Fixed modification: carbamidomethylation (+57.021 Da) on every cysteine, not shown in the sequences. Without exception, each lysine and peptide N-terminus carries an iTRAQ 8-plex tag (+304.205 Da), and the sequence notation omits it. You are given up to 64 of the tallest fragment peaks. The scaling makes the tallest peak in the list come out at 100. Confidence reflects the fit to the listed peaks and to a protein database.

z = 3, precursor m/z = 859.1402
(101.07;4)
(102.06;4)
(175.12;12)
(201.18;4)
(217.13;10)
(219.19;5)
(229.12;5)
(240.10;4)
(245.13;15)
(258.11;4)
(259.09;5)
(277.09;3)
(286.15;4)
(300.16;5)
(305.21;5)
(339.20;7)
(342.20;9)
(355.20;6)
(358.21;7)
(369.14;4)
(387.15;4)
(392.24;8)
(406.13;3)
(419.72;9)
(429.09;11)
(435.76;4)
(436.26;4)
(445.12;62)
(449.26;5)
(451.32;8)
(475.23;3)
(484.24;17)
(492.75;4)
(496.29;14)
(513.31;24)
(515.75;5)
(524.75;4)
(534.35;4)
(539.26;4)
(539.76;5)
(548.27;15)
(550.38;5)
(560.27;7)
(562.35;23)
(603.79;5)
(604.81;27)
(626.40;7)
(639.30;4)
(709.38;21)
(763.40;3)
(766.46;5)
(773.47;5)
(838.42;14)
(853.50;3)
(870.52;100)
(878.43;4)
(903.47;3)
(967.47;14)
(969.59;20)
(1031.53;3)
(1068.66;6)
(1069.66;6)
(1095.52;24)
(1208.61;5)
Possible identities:
#1 SGIM[+15.9949]EEQLLDAVVPFLPLQR (prob. 0.99)
PTMs: oxidation on M4 | Theoretical neutral mass: 2574.4034 Da | Precursor mass error: -1.8 ppm | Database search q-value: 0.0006 | Protein match: Torsin-2A (Tor2a, Q6AYR4) | Residues: 246-265 | Precursor neutral mass: 2574.399 Da
Labelled peaks:
| m/z | ion |
|---|---|
| 870.52 | y7 |
| 513.31 | y4 |
| 1095.52 | b7 |
| 562.35 | b3 |
| 709.38 | b4 |
| 969.59 | y8 |
| 245.13 | internal-PF |
| 967.47 | b6 |
| 838.42 | b5 |
| 496.29 | y4-NH3 |
| 175.12 | y1 |
| 217.13 | internal-PF-CO |
| 342.20 | internal-LLD |
| 392.24 | b1 |
| 626.40 | y5 |
| 339.20 | internal-PLQ |
| 358.21 | internal-PFL |
| 1069.66 | y9+i |
| 1068.66 | y9 |
| 229.12 | internal-LD |
| 305.21 | tag ion |
| 1208.61 | b8 |
| 259.09 | internal-EE |
| 773.47 | y6 |
| 300.16 | internal-LDA |
| 449.26 | b2 |
| 387.15 | internal-EEQ |
| 534.35 | a3 |
| 240.10 | internal-EQ-H2O |
| 101.07 | Q immonium |
| 436.26 | y7^2+i |
| 102.06 | E immonium |
| 435.76 | y7^2 |
| 369.14 | internal-EEQ-H2O |
| 258.11 | internal-EQ |
| 286.15 | y2-NH3 |
| 903.47 | b6-CH4SO |
| 406.13 | internal-M[+15.9949]EE |
| 1031.53 | b7-CH4SO |
| 277.09 | internal-M[+15.9949]E |

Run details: Taxon: Rattus rattus. Conditions of this sample: material: INS-1E insulinoma cells; strain: INS-1E. The protease used was trypsin. Recorded with HCD fragmentation (instrument: LTQ Orbitrap Velos).